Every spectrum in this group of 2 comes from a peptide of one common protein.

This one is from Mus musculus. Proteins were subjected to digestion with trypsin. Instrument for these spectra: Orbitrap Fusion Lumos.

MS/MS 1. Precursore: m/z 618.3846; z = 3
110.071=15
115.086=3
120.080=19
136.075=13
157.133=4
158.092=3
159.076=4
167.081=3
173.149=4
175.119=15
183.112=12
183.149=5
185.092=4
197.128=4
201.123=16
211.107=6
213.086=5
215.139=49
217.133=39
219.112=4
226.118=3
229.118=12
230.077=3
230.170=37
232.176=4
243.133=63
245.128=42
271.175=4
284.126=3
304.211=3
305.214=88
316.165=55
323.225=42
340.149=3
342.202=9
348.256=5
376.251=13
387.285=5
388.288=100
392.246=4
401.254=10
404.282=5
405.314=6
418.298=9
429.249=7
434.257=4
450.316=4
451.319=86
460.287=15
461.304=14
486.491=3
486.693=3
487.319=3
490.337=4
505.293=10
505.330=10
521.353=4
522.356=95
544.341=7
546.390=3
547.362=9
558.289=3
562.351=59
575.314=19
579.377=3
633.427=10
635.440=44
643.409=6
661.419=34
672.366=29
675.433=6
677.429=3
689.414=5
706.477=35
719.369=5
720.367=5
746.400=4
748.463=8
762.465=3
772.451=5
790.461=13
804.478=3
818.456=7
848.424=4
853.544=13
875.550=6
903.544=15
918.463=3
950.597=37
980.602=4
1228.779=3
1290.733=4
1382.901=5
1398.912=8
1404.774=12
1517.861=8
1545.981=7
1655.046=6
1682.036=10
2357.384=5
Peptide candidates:
1) IEVEK[+304.2071]PFAIAK[+304.2071] 0.99
Marked peaks: imm. F at 120.080, a2 at 215.139, b2 at 243.133, tag ion at 305.214, internal PFA at 316.165, b3 at 342.202, internal PFAI at 429.249, y1 at 451.319, y2-NH3 at 505.330, y2 at 522.356, y3 at 635.440, internal VEK[+304.2071]-H2O at 643.409, internal VEK[+304.2071] at 661.419, internal K[+304.2071]PF at 677.429, y4 at 706.477, internal K[+304.2071]PFA at 748.463, internal EVEK[+304.2071] at 790.461, y5 at 853.544, a5 at 875.550, b5 at 903.544, y6 at 950.597, y7 at 1382.901

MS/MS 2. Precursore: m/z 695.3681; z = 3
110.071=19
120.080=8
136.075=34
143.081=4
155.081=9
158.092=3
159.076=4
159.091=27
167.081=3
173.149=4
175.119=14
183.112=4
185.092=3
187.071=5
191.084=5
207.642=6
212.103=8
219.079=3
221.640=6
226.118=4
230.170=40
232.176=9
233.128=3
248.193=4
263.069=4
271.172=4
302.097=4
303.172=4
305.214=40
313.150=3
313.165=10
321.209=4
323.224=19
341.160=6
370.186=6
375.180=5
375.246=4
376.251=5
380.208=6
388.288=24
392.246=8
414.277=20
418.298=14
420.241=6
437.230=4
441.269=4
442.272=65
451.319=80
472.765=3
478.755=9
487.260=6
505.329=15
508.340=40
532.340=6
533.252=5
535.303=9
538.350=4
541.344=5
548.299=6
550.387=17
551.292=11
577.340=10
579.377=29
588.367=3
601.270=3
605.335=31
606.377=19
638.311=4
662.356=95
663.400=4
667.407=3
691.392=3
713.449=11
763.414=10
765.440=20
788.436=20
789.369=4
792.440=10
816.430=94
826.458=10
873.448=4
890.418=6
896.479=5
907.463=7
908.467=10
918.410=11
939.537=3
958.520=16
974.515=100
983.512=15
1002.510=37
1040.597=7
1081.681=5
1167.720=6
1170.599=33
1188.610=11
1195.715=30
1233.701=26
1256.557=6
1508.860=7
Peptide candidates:
1) [+304.2071]-HYGPGWVSMAN[+0.9840]AGK[+304.2071] 0.98
Marked peaks: imm. H at 110.071, imm. Y at 136.075, internal GP at 155.081, internal AN[+0.9840]-CO at 159.076, imm. W at 159.091, internal AN[+0.9840] at 187.071, internal SM-CO at 191.084, internal GPG at 212.103, internal SM at 219.079, b1 2+ at 221.640, b2 2+ at 303.172, tag ion at 305.214, internal PGW at 341.160, b4 2+ at 380.208, a1 at 414.277, b1 at 442.272, y1 at 451.319, y2 at 508.340, b7 2+ at 551.292, a2 at 577.340, y3 at 579.377, b2 at 605.335, b3 at 662.356, y5 at 765.440, a5 at 788.436, b5 at 816.430, y6 at 896.479, a6 at 974.515, y7 at 983.512, b6 at 1002.510, b8-H2O at 1170.599, b8 at 1188.610

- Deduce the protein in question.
  Peptidyl-prolyl cis-trans isomerase B (Ppib, P24369).

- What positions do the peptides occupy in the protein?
  HYGPGWVSMANAGK (132-145), IEVEKPFAIAK (205-215).

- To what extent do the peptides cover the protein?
  25 of the 216 residues, or 12%.